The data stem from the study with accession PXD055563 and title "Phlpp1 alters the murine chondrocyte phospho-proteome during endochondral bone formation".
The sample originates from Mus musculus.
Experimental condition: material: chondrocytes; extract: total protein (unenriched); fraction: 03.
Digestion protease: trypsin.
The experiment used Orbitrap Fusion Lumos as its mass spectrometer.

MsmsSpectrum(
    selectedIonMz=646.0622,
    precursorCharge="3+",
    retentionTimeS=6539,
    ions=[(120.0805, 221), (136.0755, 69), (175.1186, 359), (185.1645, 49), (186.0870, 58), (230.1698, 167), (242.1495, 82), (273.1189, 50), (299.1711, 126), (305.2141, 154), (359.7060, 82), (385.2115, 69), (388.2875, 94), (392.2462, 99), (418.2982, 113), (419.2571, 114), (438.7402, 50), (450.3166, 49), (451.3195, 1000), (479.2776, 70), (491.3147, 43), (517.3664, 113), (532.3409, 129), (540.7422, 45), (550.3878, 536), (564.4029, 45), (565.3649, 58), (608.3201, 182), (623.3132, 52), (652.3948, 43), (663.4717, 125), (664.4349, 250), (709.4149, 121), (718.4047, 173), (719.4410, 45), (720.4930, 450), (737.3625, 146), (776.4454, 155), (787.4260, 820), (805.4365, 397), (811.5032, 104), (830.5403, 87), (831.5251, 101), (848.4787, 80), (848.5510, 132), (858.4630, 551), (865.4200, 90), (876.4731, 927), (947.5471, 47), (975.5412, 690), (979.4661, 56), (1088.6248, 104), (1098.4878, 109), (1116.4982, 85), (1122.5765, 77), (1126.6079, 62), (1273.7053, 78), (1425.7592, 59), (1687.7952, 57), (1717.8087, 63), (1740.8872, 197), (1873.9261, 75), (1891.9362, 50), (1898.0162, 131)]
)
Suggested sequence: (+304.21)-NLDASAVIQGLVK(+304.21)
Assignment confidence: 99%
Competing matches: none
Molecular formula: C74[13C]14H152N18[15N]4O25 | Error: -0.1 ppm | Matched intensity: 62% | Backbone bonds with an ion: 11 of 12 | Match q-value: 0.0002 | Protein: WD repeat-containing protein 75 (Wdr75, Q3U821) | Location: 319-331 | Taxon: Mus musculus | Stretches of unproven order: D3-A4
Peak assignments:
internal QG	186.0870
internal IQ	242.1495
internal IQG	299.1711
whole tag	305.2141
b1	419.2571
y1	451.3195
b2	532.3409
y2	550.3878
y3	663.4717
b4	718.4047
y4	720.4930
b5-H2O	787.4260
b5	805.4365
y5-NH3	831.5251
a6	848.4787
y5	848.5510
b6-H2O	858.4630
b6	876.4731
a7	947.5471
b7	975.5412
b8	1088.6248
b10	1273.7053
Probable second peptide in the scan: (+304.21)-LVFFAEDVGSNK(+304.21), charge 3, m/z 645.37; its peaks: b2 517.3664, y2 565.3649, y3 652.3948, b3 664.4349, y4 709.4149, b4 811.5032, b7 1126.6079